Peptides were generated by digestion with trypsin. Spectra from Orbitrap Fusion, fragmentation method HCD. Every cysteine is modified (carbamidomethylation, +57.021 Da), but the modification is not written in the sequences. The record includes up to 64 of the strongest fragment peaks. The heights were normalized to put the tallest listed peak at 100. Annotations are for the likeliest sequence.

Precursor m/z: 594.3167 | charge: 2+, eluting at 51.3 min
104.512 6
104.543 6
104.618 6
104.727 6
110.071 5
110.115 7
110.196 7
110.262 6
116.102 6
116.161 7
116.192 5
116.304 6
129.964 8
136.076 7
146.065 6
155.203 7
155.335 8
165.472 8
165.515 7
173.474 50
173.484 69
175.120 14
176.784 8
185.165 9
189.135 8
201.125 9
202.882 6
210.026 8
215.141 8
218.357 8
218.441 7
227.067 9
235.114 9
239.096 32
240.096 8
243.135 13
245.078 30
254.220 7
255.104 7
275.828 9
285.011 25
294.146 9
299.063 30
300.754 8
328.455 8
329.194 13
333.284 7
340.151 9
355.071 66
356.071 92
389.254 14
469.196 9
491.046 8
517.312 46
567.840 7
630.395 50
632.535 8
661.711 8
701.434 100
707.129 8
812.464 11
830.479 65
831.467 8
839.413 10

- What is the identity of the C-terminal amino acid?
  Arginine (R)

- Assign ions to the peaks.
  - 175.120: y1
- 227.067: b2-H2O
- 245.078: b2
- 340.151: b3-H2O
- 389.254: y3
- 469.196: b4-H2O
- 517.312: y4
- 630.395: y5
- 701.434: y6
- 812.464: y7-H2O
- 830.479: y7

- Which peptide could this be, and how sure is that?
  EDLEALQLTR
Conf.: 99%